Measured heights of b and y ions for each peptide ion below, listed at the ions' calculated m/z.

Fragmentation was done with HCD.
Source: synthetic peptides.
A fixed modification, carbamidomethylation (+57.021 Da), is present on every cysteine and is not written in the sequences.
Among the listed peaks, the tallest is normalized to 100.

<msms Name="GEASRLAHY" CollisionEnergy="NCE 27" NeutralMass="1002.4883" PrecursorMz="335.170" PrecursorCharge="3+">
<mz_array>182.081 187.071 319.140 330.185 373.701 390.177 409.219 473.741 503.261 685.363 746.394</mz_array>
<intensity_array>16 17 13 5 24 6 100 4 5 1 2</intensity_array>
<annotation>"y1" "b2" "y2" "y5^2+" "y6^2+" "y3" "y7^2+" "y8^2+" "y4" "b7" "y6"</annotation>
</msms>

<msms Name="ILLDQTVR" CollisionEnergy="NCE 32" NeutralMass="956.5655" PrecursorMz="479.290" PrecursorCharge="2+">
<mz_array>175.119 227.175 274.187 366.206 375.235 422.748 503.294 618.321 731.405 844.489</mz_array>
<intensity_array>5 22 2 5 3 1 25 38 100 30</intensity_array>
<annotation>"y1" "b2" "y2" "y6^2+" "y3" "y7^2+" "y4" "y5" "y6" "y7"</annotation>
</msms>

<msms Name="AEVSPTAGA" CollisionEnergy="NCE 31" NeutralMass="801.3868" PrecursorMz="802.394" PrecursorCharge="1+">
<mz_array>147.076 201.087 218.114 300.155 319.161 387.187 416.214 484.240 503.246 585.288 602.314 656.325 713.346</mz_array>
<intensity_array>3 21 10 11 9 13 100 2 24 3 1 6 1</intensity_array>
<annotation>"y2" "b2" "y3" "b3" "y4" "b4" "y5" "b5" "y6" "b6" "y7" "b7" "b8"</annotation>
</msms>

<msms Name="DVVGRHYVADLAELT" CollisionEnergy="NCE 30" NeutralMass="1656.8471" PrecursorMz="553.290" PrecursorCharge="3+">
<mz_array>120.066 215.103 233.150 314.171 332.680 371.193 414.212 463.746 499.264 527.294 556.778 613.320 648.838 664.353 713.360 769.902 827.416 926.484 997.521 1112.548 1225.632 1425.712</mz_array>
<intensity_array>29 5 11 4 1 2 9 8 8 2 100 51 46 7 38 1 3 5 2 6 1 1</intensity_array>
<annotation>"y1" "b2" "y2" "b3" "b6^2+" "b4" "b7^2+" "b8^2+" "b9^2+" "b5" "b10^2+" "b11^2+" "b12^2+" "b6" "b13^2+" "b14^2+" "b7" "b8" "b9" "b10" "b11" "b13"</annotation>
</msms>

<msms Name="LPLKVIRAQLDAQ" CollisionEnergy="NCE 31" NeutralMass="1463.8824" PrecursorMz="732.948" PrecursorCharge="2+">
<mz_array>147.076 211.144 218.114 324.228 446.225 452.323 510.340 551.392 566.882 571.338 624.395 627.880 659.914 676.406 801.421 914.505 1013.574 1019.672 1141.669 1247.783 1254.753 1318.821</mz_array>
<intensity_array>49 77 27 18 11 29 14 19 12 24 81 14 36 86 35 66 100 20 74 26 48 15</intensity_array>
<annotation>"y1" "b2" "y2" "b3" "y4" "b4" "b9^2+" "b5" "b10^2+" "y10^2+" "b11^2+" "y11^2+" "b12^2+" "y12^2+" "y7" "y8" "y9" "b9" "y10" "b11" "y11" "b12"</annotation>
</msms>

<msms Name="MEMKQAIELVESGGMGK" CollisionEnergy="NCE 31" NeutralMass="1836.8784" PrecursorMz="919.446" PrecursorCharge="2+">
<mz_array>147.113 204.134 261.090 335.175 392.131 392.196 449.218 520.226 536.250 648.284 665.292 719.321 723.885 764.361 789.405 832.406 853.926 877.445 1006.487 1074.532 1119.571 1190.609 1302.643 1318.667 1446.762</mz_array>
<intensity_array>6 8 59 7 15 8 21 5 46 34 45 37 32 27 39 26 9 31 88 8 56 100 8 54 10</intensity_array>
<annotation>"y1" "y2" "b2" "y3" "b3" "y4" "y5" "b4" "y6" "b5" "y7" "b6" "y14^2+" "y8" "y15^2+" "b7" "y16^2+" "y9" "y10" "b9" "y11" "y12" "b11" "y13" "y14"</annotation>
</msms>

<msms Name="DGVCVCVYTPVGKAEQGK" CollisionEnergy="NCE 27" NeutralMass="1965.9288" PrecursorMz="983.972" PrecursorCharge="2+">
<mz_array>147.113 204.134 272.124 332.193 432.155 461.235 531.223 532.273 660.367 691.254 717.389 718.864 768.398 790.322 816.457 848.413 897.948 913.510 926.458 953.386 1014.558 1054.433 1177.621 1276.690 1436.720 1506.708 1535.789 1635.750 1695.819 1763.809</mz_array>
<intensity_array>3 11 14 10 33 8 20 14 4 18 27 12 9 14 3 35 3 100 15 9 53 10 68 28 57 2 11 6 4 4</intensity_array>
<annotation>"y1" "y2" "b3" "y3" "b4" "y4" "b5" "y5" "y6" "b6" "y7" "y13^2+" "y14^2+" "b7" "y8" "y15^2+" "y16^2+" "y9" "y17^2+" "b8" "y10" "b9" "y11" "y12" "y13" "b14" "y14" "b15" "y15" "b16"</annotation>
</msms>

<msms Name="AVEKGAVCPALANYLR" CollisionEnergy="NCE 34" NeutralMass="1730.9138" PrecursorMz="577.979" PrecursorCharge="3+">
<mz_array>171.113 175.119 288.203 300.155 328.192 375.219 408.208 428.250 451.266 456.734 459.264 485.272 492.253 539.279 556.309 565.309 636.346 655.377 749.430 781.411 815.408 820.468 917.520 983.498 1077.551</mz_array>
<intensity_array>18 18 5 3 2 2 19 2 9 4 15 10 3 2 16 32 100 42 79 2 40 23 67 12 3</intensity_array>
<annotation>"b2" "y1" "y2" "b3" "b7^2+" "y6^2+" "b8^2+" "b4" "y3" "b9^2+" "y8^2+" "b5" "b10^2+" "y9^2+" "b6" "y4" "y5" "b7" "y6" "y14^2+" "b8" "y7" "y8" "b10" "y9"</annotation>
</msms>

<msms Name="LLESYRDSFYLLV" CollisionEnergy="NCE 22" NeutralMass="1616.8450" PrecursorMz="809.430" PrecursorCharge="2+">
<mz_array>227.175 231.170 344.254 356.218 507.318 556.275 637.806 694.348 750.890 762.414 1111.542 1262.642 1274.605 1387.689 1391.684</mz_array>
<intensity_array>15 39 6 2 3 4 79 100 37 3 13 4 38 56 3</intensity_array>
<annotation>"b2" "y2" "y3" "b3" "y4" "b9^2+" "b10^2+" "b11^2+" "b12^2+" "b6" "b9" "y10" "b10" "b11" "y11"</annotation>
</msms>